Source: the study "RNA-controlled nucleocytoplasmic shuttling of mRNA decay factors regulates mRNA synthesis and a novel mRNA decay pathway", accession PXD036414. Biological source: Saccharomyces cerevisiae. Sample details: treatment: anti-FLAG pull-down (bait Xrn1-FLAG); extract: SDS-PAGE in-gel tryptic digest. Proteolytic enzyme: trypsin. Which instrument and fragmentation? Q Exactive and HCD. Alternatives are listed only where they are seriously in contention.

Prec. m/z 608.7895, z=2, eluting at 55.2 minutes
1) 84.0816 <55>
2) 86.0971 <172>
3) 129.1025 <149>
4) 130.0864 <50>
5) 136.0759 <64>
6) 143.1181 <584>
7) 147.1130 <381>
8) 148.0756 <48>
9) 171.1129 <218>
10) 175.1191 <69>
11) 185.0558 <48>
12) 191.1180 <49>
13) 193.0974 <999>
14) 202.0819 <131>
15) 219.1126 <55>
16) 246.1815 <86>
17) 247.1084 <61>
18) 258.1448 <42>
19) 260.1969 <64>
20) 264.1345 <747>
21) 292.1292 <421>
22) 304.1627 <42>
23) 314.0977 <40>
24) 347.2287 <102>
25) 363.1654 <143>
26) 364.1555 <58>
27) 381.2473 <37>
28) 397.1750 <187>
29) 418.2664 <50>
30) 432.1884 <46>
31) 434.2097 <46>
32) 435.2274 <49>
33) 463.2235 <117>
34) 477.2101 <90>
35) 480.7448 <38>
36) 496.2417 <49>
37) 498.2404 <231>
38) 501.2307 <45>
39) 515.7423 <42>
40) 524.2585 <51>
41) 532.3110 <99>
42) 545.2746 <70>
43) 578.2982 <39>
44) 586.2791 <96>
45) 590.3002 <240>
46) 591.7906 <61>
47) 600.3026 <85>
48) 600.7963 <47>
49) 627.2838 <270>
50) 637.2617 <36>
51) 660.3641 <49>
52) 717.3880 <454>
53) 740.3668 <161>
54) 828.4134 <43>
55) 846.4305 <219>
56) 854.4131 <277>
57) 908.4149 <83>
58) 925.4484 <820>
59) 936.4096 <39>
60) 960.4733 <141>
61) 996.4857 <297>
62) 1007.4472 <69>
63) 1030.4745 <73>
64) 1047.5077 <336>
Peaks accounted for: [(86.0971, "Imm-L/I"), (136.0759, "Imm-Y"), (175.1191, "y1"), (193.0974, "a1"), (264.1345, "a2"), (292.1292, "b2"), (304.1627, "y2"), (363.1654, "b3"), (463.2235, "y8(2+)"), (477.2101, "b4"), (498.2404, "y4"), (590.3002, "b5"), (627.2838, "y5"), (740.3668, "y6"), (854.4131, "y7"), (908.4149, "y8-NH3"), (925.4484, "y8"), (996.4857, "y9")]
Call: [+57.0215]-YAANIEGHER
ID confidence: 80%
Also possible: none
Observed mass: 1215.564 Da